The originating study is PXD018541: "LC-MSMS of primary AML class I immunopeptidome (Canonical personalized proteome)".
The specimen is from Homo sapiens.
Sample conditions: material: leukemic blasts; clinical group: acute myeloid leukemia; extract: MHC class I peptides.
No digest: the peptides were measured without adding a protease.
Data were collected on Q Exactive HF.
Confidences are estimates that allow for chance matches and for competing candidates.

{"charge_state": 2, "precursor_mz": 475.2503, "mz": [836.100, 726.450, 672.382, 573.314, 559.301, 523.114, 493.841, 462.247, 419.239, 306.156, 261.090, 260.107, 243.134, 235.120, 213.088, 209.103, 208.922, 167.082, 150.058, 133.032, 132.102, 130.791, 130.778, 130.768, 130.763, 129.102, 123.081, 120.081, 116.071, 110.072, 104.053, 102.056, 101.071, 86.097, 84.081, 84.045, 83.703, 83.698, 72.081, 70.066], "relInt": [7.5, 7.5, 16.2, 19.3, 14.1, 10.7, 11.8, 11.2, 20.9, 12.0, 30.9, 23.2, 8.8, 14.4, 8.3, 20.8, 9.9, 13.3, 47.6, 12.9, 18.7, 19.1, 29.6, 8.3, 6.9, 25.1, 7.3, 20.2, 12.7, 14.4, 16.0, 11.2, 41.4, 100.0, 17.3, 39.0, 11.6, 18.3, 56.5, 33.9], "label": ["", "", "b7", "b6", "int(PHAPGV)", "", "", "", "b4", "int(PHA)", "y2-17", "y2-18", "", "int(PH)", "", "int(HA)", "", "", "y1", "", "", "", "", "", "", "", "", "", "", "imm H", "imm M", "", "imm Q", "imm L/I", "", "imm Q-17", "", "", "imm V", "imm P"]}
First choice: LPHAPGVQM (high)
Modifications: none
Calculated monoisotopic mass: 948.4851 Da
Mass error: +1.0 ppm
Bonds covered: 4 of 8
Residues whose order the peaks leave open: L1-A4, P5-G6